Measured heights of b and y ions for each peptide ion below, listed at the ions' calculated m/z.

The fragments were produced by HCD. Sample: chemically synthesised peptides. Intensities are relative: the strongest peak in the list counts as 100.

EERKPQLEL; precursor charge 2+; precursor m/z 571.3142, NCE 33
[
m/z: 132.102 | I: 19 <y(1)>
m/z: 259.092 | I: 7 <b(2)>
m/z: 261.145 | I: 19 <y(2)>
m/z: 374.229 | I: 5 <y(3)>
m/z: 384.704 | I: 19 <b(6)++>
m/z: 415.194 | I: 23 <b(3)>
m/z: 441.246 | I: 64 <b(7)++>
m/z: 442.272 | I: 17 <y(7)++>
m/z: 505.767 | I: 100 <b(8)++>
m/z: 506.793 | I: 27 <y(8)++>
m/z: 543.289 | I: 63 <b(4)>
m/z: 599.340 | I: 17 <y(5)>
m/z: 640.341 | I: 15 <b(5)>
m/z: 768.400 | I: 99 <b(6)>
m/z: 881.484 | I: 57 <b(7)>
m/z: 883.536 | I: 15 <y(7)>
m/z: 1010.527 | I: 19 <b(8)>
]

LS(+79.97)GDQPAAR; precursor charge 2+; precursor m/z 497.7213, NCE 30
[
m/z: 175.119 | I: 7 <y(1)>
m/z: 207.627 | I: 1 <y(4)++>
m/z: 246.156 | I: 6 <y(2)>
m/z: 271.656 | I: 2 <y(5)++>
m/z: 281.090 | I: 6 <b(2)>
m/z: 317.193 | I: 7 <y(3)>
m/z: 414.246 | I: 100 <y(4)>
m/z: 453.138 | I: 2 <b(4)>
m/z: 542.305 | I: 49 <y(5)>
m/z: 657.331 | I: 9 <y(6)>
m/z: 714.353 | I: 26 <y(7)>
m/z: 881.351 | I: 16 <y(8)>
]

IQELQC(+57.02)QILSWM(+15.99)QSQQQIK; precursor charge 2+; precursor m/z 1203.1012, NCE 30
[
m/z: 147.113 | I: 7 <y(1)>
m/z: 242.150 | I: 61 <b(2)>
m/z: 260.197 | I: 9 <y(2)>
m/z: 371.193 | I: 100 <b(3)>
m/z: 388.255 | I: 13 <y(3)>
m/z: 484.277 | I: 29 <b(4)>
m/z: 516.314 | I: 21 <y(4)>
m/z: 612.335 | I: 23 <b(5)>
m/z: 644.373 | I: 13 <y(5)>
m/z: 731.405 | I: 38 <y(6)>
m/z: 772.366 | I: 20 <b(6)>
m/z: 859.463 | I: 24 <y(7)>
m/z: 900.424 | I: 28 <b(7)>
m/z: 1006.499 | I: 39 <y(8)>
m/z: 1013.508 | I: 28 <b(8)>
m/z: 1126.593 | I: 4 <b(9)>
m/z: 1192.578 | I: 27 <y(9)>
m/z: 1279.610 | I: 73 <y(10)>
m/z: 1392.694 | I: 44 <y(11)>
m/z: 1505.778 | I: 12 <y(12)>
]